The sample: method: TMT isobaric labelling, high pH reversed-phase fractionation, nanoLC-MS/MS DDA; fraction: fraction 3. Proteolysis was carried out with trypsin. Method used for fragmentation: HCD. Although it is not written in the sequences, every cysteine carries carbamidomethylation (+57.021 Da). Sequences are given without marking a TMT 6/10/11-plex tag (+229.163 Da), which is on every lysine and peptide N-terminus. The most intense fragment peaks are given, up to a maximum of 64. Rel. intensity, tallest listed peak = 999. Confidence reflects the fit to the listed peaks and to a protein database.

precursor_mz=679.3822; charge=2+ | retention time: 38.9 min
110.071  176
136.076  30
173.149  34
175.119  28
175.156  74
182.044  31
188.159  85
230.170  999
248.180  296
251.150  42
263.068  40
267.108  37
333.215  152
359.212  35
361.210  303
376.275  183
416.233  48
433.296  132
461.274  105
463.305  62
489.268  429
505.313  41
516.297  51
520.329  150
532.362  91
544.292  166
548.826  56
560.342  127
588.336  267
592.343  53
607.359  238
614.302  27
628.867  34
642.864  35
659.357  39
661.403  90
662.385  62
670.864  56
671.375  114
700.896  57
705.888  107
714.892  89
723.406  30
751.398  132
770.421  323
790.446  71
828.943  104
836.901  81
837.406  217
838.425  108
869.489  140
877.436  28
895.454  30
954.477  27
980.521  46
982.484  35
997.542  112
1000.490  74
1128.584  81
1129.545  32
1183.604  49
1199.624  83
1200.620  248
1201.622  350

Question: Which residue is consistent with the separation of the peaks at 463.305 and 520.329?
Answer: Gap: 57.024 | Match: glycine (G) | Residue mass: 57.021

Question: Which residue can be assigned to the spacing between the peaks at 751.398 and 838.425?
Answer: The gap equals 87.027 and corresponds to serine (S), which has a residue mass of 87.032.

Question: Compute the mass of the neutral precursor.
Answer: Neutral mass = 2 × (m/z − 1.00728) = 1356.750 Da.

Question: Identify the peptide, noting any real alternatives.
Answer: {"MQVYSGSK": "99%"}

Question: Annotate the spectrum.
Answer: 136.076 (imm Y) | 230.170 (whole tag) | 333.215 (a(1)) | 361.210 (b(1)) | 376.275 (y(1)) | 461.274 (a(2)) | 463.305 (y(2)) | 489.268 (b(2)) | 520.329 (y(3)) | 560.342 (a(3)) | 588.336 (b(3)) | 607.359 (y(4)) | 670.864 (p-NH3++) | 723.406 (a(4)) | 751.398 (b(4)) | 770.421 (y(5)) | 838.425 (b(5)) | 869.489 (y(6)) | 877.436 (b(6)-H2O) | 895.454 (b(6)) | 980.521 (y(7)-NH3) | 982.484 (b(7)) | 997.542 (y(7))

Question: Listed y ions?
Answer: y1, y2, y3, y4, y5, y6 and y7.

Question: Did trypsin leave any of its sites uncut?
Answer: Missed sites: 0.